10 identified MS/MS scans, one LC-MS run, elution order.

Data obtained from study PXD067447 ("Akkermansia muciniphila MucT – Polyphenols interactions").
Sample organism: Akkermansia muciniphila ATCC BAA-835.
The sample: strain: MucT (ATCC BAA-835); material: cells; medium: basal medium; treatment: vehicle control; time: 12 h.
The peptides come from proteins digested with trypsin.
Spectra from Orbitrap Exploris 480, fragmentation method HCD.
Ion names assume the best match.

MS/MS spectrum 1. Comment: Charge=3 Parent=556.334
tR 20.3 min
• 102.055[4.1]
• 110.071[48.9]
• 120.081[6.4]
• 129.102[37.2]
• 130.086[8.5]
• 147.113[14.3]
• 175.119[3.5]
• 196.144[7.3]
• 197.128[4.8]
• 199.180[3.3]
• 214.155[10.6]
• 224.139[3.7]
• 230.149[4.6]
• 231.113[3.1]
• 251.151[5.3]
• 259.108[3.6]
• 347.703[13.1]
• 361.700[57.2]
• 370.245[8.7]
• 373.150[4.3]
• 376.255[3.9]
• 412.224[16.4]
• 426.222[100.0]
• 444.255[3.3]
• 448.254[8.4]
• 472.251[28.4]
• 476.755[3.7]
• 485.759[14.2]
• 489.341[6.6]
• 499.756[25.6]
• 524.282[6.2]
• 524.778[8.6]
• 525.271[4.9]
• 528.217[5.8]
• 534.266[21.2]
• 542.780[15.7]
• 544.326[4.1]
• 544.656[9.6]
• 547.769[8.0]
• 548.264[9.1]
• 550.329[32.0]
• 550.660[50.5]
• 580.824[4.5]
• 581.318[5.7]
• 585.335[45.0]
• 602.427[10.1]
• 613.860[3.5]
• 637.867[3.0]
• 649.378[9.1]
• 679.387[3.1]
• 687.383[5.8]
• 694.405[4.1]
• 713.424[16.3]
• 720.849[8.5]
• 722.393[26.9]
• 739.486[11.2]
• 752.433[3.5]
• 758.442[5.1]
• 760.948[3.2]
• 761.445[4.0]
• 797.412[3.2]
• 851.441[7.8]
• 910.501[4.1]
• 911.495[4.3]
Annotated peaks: y1 +K = 147.113; y3 +TK = 376.255; y4 +L = 489.341; y5 +L = 602.427; y6 +H = 739.486; y11^2 = 613.860; y12^2 +A = 649.378; y13^2 +K = 713.424; b3 +QIK = 370.245; b14^2 = 760.948; y1-H2O = 129.102; y1-NH3 = 130.086; y14-NH3^2 = 761.445; b2-H2O = 224.139; b8-H2O = 797.412; b9-H2O = 910.501; b9-NH3 = 911.495; b10-H2O^2 = 524.282; b10-NH3^2 = 524.778; b11-H2O^2 = 580.824; b11-NH3^2 = 581.318; b12-NH3^2 = 637.867; b14-NH3^2 = 752.433; a2 = 214.155; parent-H2O^3 = 550.329; parent-NH3^3 = 550.660; imm. H = 110.071
Ranked matches:
- QIKADSTALHLLTKK (secure, 99%)

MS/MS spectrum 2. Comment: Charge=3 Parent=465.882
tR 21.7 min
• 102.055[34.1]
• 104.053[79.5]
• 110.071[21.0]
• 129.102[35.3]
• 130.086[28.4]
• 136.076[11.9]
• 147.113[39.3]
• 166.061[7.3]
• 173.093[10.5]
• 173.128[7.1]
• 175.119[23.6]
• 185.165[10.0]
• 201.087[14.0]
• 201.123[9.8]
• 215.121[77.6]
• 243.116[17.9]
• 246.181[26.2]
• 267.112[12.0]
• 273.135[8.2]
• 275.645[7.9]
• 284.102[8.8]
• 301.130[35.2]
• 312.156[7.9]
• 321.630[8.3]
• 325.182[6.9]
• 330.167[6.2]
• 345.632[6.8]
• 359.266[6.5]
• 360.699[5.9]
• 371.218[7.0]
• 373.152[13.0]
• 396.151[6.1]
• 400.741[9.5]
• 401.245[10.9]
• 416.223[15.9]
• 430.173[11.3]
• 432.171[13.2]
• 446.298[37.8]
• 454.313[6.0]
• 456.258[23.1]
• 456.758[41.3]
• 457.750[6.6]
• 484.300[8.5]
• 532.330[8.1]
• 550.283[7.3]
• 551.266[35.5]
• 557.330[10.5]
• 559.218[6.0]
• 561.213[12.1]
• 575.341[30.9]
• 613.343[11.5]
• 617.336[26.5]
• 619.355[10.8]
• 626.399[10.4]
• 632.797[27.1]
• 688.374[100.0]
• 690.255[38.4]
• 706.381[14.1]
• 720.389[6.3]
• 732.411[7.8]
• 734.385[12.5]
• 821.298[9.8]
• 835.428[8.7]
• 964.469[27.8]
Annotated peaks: y1 +K = 147.113; y2 +V = 246.181; y3 +L = 359.266; y4 +S = 446.298; y5 +E = 575.341; y6 +M = 706.381; y7 +E = 835.428; y8 +E = 964.469; y9^2 +H = 551.266; y10^2 +Y = 632.797; b3 +MYH = 432.171; b4 +E = 561.213; b5 +E = 690.255; b5^2 = 345.632; b6 +M = 821.298; y1-H2O = 129.102; y1-NH3 = 130.086; y5-H2O = 557.330; y6-H2O = 688.374; int. SL-CO = 173.128; int. SL = 201.123; int. YH-CO = 273.135; int. YH = 301.130; int. ESL-H2O = 312.156; int. ESL = 330.167; int. HEE = 396.151; int. YHE = 430.173; int. YHEE = 559.218; imm. E = 102.055; imm. M = 104.053; imm. H = 110.071; imm. Y = 136.076
Ranked matches:
- MYHEEMESLVK (secure, 99%)

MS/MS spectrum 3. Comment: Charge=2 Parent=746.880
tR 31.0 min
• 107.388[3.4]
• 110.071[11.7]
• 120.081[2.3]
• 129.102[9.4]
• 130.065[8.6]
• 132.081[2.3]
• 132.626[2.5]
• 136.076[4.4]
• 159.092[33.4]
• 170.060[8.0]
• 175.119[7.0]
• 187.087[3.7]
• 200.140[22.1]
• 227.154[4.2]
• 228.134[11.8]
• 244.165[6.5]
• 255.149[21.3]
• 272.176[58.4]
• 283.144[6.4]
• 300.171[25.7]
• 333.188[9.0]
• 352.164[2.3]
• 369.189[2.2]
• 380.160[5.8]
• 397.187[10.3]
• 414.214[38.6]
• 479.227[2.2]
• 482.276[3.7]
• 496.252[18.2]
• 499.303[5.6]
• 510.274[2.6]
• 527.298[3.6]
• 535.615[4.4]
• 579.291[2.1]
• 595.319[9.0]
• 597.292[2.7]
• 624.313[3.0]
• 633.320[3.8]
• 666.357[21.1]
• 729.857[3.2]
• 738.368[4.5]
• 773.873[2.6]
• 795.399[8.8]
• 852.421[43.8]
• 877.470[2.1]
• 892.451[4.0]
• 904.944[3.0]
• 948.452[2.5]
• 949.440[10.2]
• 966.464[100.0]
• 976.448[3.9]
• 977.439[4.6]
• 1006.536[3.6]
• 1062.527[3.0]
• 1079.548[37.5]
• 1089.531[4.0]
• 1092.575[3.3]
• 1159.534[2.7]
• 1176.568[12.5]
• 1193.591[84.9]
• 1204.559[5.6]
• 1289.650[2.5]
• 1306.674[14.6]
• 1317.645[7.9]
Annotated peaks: y1 +R = 175.119; y3 +GT = 333.188; y4 +Y = 496.252; y5 +V = 595.319; y6 +A = 666.357; y7 +E = 795.399; y8 +G = 852.421; y9 +N = 966.464; y10 +I = 1079.548; y11 +N = 1193.591; y12 +L = 1306.674; b2 +WL = 300.171; b3 +N = 414.214; b4 +I = 527.298; y4-NH3 = 479.227; y9-H2O = 948.452; y9-NH3 = 949.440; y10-NH3 = 1062.527; y11-NH3 = 1176.568; y12-NH3 = 1289.650; b3-NH3 = 397.187; b4-NH3 = 510.274; b5-NH3 = 624.313; a2 = 272.176; a4 = 499.303; parent-NH3^2 = 738.368; int. LN-CO = 200.140; int. LN = 228.134; imm. Y = 136.076; imm. W = 159.092
Ranked matches:
- WLNINGEAVYGTR (secure, 99%)

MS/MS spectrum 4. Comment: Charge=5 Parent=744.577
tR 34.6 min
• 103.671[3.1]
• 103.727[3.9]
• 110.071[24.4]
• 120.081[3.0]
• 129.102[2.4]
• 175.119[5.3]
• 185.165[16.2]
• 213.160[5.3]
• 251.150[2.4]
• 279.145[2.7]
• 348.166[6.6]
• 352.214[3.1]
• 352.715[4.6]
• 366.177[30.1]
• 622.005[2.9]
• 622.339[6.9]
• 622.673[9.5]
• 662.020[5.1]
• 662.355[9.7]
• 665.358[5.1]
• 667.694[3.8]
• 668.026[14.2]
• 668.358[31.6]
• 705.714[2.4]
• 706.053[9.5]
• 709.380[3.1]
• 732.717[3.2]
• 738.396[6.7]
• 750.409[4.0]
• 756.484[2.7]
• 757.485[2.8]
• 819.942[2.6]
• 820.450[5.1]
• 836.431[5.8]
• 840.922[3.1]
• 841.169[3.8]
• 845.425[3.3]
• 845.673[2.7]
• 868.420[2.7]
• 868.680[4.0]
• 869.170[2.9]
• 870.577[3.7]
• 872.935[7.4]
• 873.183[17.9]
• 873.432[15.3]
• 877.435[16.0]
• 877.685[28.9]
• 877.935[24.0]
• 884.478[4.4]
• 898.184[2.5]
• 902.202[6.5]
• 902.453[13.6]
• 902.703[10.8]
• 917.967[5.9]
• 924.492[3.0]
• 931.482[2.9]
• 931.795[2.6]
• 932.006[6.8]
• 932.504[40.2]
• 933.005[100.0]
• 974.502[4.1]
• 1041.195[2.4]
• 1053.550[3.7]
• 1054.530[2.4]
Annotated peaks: y1 +R = 175.119; y10^2 = 665.358; y12^2 +GI = 750.409; y14^2 +GD = 836.431; y15^2 +Y = 917.967; y16^2 +L = 974.502; y18^2 +GT = 1053.550; b2 +LV = 213.160; b16-H2O^2 = 877.435; a2 = 185.165; imm. H = 110.071; imm. F = 120.081; b16-H2O^2 M+1 = 877.935
Ranked matches:
- LVEQEEAKTSVFDHGTLYGDGIFEGIRFYNKR (probable, 90%)

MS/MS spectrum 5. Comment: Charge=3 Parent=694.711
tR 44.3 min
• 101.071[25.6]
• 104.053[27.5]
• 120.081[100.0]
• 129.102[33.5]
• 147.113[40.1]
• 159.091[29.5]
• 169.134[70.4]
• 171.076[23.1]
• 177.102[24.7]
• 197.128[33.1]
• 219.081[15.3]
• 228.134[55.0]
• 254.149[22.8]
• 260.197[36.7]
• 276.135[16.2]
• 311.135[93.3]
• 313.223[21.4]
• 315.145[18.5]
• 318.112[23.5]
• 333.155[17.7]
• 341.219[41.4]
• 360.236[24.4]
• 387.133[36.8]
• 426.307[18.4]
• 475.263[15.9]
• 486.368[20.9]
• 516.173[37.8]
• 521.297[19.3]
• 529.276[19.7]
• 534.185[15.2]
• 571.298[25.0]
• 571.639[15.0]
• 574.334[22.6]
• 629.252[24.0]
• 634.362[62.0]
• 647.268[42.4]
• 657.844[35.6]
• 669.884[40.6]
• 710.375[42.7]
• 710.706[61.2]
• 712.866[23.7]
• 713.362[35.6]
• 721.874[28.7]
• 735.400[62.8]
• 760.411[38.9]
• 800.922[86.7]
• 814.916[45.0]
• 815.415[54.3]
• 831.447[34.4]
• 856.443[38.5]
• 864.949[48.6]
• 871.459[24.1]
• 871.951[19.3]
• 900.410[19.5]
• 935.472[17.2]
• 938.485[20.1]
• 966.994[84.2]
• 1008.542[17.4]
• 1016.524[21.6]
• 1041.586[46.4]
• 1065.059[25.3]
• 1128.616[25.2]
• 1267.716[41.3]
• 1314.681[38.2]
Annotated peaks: y3 +GKR = 360.236; y4 +D = 475.263; y5 +V = 574.334; y6 +W = 760.411; y7 +A = 831.447; y9 +PL = 1041.586; y9^2 = 521.297; y10 +S = 1128.616; y12 +GE = 1314.681; y12^2 = 657.844; y13^2 +Q = 721.874; y14^2 +W = 814.916; y15^2 +L = 871.459; b3 +AGV = 228.134; b4 +L = 341.219; y13-H2O^2 = 712.866; y13-NH3^2 = 713.362; a2 = 101.071; a4 = 313.223; imm. W = 159.091; y14^2 M+1 = 815.415
Ranked matches:
- AGVLLWQGESPLAWVDGKR (secure, 99%)
Likely co-fragmented peptide: ESGMELPVGFQMMAPHFREDLLLK (4+), giving y1 = 147.113; y2 = 260.197; y4 = 486.368; b5 = 534.185; b6 = 647.268; b9 = 900.410; y10 = 1267.716

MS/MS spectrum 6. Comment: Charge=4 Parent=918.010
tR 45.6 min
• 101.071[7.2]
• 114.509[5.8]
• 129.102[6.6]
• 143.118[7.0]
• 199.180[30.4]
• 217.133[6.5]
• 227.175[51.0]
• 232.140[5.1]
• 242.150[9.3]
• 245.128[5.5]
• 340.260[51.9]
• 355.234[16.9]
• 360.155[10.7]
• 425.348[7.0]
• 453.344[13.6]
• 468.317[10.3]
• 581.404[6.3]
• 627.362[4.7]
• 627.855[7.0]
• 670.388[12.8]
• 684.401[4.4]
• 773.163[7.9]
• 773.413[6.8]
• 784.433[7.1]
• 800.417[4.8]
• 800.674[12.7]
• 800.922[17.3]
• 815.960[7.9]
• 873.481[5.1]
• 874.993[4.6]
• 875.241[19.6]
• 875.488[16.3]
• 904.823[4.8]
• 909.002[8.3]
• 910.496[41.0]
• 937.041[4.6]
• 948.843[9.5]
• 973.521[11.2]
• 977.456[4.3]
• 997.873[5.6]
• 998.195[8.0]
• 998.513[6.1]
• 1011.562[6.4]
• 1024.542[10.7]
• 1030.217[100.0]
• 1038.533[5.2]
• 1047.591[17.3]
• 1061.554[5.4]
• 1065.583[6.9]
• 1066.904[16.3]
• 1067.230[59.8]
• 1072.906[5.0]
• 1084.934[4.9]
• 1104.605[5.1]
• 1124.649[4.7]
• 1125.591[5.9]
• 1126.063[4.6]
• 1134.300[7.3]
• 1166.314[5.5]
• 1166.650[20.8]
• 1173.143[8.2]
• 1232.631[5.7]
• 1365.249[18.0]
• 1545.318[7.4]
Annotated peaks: y2 +GR = 232.140; y6 = 670.388; y7 +N = 784.433; y9 +NL = 1011.562; y20^2 = 1104.605; y21^2 +H = 1173.143; y25^2 = 1365.249; y25^3 = 910.496; y26^3 +D = 948.843; y27^3 +F = 997.873; y28^3 +P = 1030.217; y29^3 +Q = 1072.906; b2 +LI = 227.175; b3 +L = 340.260; b4 +I = 453.344; b5 +Q = 581.404; b10 = 1124.649; y16-H2O^2 = 874.993; y16-NH3^2 = 875.488; a2 = 199.180; a4 = 425.348; int. PF-CO = 217.133; int. IQ = 242.150; int. PF = 245.128; int. LIQ = 355.234; int. PFD = 360.155; int. ILIQ = 468.317; imm. Q = 101.071
Ranked matches:
- LILIQPFDPSTVHDIGRAINESKLNLNPLVEGR (probable, 90%)

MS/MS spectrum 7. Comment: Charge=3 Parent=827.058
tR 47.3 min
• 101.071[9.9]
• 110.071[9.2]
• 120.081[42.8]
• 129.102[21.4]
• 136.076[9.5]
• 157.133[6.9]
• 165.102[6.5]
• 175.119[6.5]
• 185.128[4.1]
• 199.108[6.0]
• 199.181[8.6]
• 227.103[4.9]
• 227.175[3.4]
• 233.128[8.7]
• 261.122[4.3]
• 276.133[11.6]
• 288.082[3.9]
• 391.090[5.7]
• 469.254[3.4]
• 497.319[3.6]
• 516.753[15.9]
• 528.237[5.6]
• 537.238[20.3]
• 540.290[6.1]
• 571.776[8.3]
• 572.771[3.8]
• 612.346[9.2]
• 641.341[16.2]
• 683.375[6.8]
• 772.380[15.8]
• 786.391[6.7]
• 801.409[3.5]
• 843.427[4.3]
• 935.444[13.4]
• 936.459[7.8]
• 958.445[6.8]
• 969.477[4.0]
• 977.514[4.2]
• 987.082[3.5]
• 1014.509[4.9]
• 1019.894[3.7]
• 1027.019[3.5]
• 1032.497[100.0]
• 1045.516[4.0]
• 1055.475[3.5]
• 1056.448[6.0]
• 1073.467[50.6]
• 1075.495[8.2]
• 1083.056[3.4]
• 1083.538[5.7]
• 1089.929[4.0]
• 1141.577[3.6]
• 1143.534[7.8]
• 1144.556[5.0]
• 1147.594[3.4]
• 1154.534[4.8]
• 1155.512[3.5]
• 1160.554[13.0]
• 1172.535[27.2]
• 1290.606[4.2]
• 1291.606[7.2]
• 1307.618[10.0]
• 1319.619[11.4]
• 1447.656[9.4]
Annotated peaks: y1 +R = 175.119; y3 +FF = 469.254; y4 +A = 540.290; y5 +T = 641.341; y6 +M = 772.380; y7 +Y = 935.444; y8 +P = 1032.497; y8^2 = 516.753; y9 +Q = 1160.554; y10 +F = 1307.618; b4 = 497.319; b5 +D = 612.346; b6 +A = 683.375; b7 +C = 786.391; b9 +GD = 958.445; b10 +D = 1073.467; b10^2 = 537.238; b11 +V = 1172.535; b13 +FQ = 1447.656; y9-NH3 = 1143.534; y9-H2O^2 = 571.776; y10-NH3 = 1290.606; b10-NH3 = 1056.448; b10-H2O^2 = 528.237; b11-H2O = 1154.534; b11-NH3 = 1155.512; a1 = 101.071; int. PY-CO = 233.128; int. PY = 261.122; int. FQ = 276.133; int. GDD = 288.082; int. CGDD = 391.090; imm. F = 120.081; imm. Y = 136.076
Ranked matches:
- QRVLDACGDDVFQPYMTAFFR (secure, 99%)

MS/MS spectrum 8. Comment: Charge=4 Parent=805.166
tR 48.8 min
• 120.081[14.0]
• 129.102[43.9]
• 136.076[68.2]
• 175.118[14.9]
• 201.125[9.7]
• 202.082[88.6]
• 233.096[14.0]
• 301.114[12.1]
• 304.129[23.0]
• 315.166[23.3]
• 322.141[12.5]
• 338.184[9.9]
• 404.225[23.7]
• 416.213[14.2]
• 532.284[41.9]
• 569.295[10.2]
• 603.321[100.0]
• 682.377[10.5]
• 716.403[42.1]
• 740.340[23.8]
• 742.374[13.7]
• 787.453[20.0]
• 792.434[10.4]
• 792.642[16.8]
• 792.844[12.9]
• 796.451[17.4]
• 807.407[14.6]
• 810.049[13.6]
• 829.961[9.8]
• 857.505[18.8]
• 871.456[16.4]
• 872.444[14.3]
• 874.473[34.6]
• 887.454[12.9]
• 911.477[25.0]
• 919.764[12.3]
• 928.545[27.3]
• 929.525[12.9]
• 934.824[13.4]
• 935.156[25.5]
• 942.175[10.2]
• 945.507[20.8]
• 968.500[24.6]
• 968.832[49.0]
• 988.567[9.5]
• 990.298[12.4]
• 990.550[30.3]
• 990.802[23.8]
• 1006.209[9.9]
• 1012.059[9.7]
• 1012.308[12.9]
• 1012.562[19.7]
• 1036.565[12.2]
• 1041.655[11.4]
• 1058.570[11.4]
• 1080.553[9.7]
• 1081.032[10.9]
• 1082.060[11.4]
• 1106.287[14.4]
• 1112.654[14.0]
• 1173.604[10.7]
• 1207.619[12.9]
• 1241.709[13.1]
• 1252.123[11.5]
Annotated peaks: y1 +R = 175.118; y4 +SAA = 404.225; y5 +Q = 532.284; y6 +A = 603.321; y7 +I = 716.403; y8 +A = 787.453; y9 +S = 874.473; y10 +A = 945.507; y12 +DL = 1173.604; y26^3 = 887.454; y28^3 +AA = 934.824; y29^3 +T = 968.500; y30^3 +I = 1006.209; b2 +SN = 202.082; b3 +I = 315.166; b4 +T = 416.213; b26^3 = 872.444; y28^3 M+1 = 935.156; y29^3 M+1 = 968.832
Ranked matches:
- SNITAAAENAIKSWATAKSEDLASAIAQSAAR (probable, 90%)

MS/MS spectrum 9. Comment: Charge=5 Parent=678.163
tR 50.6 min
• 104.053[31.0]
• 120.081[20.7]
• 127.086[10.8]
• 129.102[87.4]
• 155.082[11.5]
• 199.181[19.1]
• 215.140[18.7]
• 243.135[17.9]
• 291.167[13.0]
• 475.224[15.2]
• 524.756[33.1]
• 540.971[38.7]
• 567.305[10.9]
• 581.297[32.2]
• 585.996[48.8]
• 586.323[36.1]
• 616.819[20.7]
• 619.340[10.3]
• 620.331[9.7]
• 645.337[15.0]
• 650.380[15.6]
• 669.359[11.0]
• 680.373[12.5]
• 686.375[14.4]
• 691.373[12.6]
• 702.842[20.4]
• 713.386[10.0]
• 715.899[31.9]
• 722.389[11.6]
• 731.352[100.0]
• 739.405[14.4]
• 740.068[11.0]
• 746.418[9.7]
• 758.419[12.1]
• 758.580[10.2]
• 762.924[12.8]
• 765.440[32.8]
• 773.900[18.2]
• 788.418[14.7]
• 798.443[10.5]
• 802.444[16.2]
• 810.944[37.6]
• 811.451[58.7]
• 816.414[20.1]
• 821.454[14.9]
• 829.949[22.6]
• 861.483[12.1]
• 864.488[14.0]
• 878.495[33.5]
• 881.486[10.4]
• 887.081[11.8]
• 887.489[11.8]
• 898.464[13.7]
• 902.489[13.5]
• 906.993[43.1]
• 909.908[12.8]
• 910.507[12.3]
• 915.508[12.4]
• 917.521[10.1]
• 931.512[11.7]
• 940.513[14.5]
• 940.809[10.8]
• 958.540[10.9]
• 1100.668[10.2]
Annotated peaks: y3 +SGK = 291.167; y11 = 1100.668; y13^2 +AQ = 650.380; y14^2 +M = 715.899; y15^2 +V = 765.440; y16^2 +E = 829.949; y17^2 +P = 878.495; y17^3 = 585.996; y18^2 +G = 906.993; b8^2 = 475.224; b9^2 +V = 524.756; b10^2 +L = 581.297; b11^2 +A = 616.819; b12^2 +G = 645.337; b13^2 +D = 702.842; b14^2 +G = 731.352; b16^2 +IG = 816.414; y1-H2O = 129.102; y16-NH3^2 = 821.454; int. GP-CO = 127.086; int. GP = 155.082; imm. M = 104.053
Ranked matches:
- SEHHHHIAVLAGDGIGPEVMAQALKVLDAVSGK (probable, 90%)

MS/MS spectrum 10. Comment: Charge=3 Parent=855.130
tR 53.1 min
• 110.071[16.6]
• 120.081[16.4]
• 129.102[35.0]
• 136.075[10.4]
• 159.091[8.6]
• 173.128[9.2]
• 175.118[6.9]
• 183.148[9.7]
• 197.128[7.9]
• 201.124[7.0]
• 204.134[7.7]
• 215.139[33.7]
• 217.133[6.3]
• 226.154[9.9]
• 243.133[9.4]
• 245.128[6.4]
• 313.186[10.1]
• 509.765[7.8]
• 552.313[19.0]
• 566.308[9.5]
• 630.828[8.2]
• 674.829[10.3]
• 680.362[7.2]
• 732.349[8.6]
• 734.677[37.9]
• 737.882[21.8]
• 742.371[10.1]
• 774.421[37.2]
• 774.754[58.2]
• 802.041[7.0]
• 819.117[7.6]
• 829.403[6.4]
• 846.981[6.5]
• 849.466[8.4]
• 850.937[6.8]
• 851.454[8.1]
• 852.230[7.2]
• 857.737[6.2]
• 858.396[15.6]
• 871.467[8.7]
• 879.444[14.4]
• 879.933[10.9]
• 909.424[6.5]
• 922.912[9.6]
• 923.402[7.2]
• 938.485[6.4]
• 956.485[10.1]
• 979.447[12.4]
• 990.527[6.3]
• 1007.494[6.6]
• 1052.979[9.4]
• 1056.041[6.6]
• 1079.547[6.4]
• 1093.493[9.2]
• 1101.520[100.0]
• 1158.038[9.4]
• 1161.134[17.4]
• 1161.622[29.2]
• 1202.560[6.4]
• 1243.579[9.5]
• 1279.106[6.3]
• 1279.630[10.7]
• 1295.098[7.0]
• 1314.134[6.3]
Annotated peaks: y2 +GK = 204.134; y6 = 742.371; y8 +TI = 956.485; y17^2 = 1056.041; y19^2 +PL = 1161.134; y19^3 = 774.421; b2 +EI = 243.133; y1-H2O = 129.102; y8-H2O = 938.485; y16-NH3^2 = 990.527; a2 = 215.139; parent-NH3^3 = 849.466; imm. Y = 136.075; imm. W = 159.091; y19^3 M+1 = 774.754
Ranked matches:
- EIPLNQEKVEWLKTIMYMLGK (probable, 90%)